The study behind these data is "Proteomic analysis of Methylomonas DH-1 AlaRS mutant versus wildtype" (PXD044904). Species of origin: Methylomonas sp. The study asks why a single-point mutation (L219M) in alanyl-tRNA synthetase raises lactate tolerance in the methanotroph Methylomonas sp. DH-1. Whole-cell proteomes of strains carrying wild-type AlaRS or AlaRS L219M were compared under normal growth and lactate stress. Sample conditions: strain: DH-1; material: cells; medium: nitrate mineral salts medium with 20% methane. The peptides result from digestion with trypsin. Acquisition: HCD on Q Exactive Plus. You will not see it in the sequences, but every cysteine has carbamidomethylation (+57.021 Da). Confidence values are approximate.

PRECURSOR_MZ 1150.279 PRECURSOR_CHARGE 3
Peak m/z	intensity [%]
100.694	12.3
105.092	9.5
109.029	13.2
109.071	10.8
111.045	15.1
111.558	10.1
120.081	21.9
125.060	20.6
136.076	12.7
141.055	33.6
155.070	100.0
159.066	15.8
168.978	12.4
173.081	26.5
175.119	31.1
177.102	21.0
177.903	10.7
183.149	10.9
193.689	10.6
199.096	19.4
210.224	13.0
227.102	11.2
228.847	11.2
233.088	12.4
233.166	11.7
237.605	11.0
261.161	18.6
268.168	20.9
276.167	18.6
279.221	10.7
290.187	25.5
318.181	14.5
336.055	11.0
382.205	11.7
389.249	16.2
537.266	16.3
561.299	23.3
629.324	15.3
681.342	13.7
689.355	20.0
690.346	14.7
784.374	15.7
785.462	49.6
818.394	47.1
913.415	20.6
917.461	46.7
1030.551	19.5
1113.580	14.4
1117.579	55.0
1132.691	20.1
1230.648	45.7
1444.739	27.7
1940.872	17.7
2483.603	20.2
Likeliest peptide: IVQGVNDTLDGVIGPLNEAVDVLSLVEQGDLTR, 90%
Theoretical neutral mass: 3447.8097 Da; Backbone bonds with an ion: 11 of 32; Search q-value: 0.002; Order taken from the database: I1-V20, D21-V22, G29-D30
Fragment ions: 175.119 [y1+]; 276.167 [y2+]; 382.205 [internal GPLN]; 389.249 [y3+]; 561.299 [y5+]; 689.355 [y6+]; 818.394 [y7+]; 917.461 [y8+]; 1030.551 [y9+]; 1117.579 [y10+]; 1230.648 [y11+]; 1444.739 [y13+]